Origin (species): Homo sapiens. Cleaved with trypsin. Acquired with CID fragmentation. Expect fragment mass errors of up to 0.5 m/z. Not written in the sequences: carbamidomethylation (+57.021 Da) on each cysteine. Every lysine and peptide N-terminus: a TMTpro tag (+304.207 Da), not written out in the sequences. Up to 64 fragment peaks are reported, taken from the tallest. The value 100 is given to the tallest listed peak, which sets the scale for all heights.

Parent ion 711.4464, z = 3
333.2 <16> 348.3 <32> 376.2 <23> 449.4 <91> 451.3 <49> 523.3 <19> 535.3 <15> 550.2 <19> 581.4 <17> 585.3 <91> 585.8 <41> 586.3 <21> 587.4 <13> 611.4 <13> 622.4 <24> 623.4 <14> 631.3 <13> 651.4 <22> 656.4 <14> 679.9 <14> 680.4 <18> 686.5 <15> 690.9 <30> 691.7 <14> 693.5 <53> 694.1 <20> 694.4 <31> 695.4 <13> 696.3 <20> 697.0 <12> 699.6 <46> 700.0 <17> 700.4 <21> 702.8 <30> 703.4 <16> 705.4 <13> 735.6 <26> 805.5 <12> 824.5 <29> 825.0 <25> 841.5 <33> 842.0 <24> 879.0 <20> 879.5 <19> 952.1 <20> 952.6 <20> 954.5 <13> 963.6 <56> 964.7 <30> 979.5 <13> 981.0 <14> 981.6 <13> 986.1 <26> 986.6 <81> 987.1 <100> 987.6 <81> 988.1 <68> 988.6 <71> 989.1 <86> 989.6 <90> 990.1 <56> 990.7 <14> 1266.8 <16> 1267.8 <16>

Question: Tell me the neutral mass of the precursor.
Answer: Subtract 1.00728 from the m/z and multiply the result by 3: 2131.317 Da.

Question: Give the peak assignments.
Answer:
| m/z | ion |
|---|---|
| 451.3 | y1 |
| 585.3 | y5++ |
| 699.6 | y7++ |
| 805.5 | y9++ |
| 879.0 | y10++ |
| 376.2 | b1 |
| 523.3 | b2 |
| 622.4 | b3 |
| 735.6 | b4 |
| 963.6 | b6 |
| 841.5 | b10++ |
| 348.3 | a1 |
| 964.7 | b6 M+1 |

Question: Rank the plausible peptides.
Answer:
- AFVLLDTANKK | 0.99

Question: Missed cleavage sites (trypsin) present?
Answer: The enzyme failed to cut after K10, giving a count of 1.

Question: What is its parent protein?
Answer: Asparagine synthetase [glutamine-hydrolyzing] (ASNS, P08243), residues 122 to 132.

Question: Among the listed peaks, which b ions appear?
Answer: b1, b2, b3, b4, b6 and b10.

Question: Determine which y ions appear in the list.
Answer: y1, y5, y7, y9 and y10.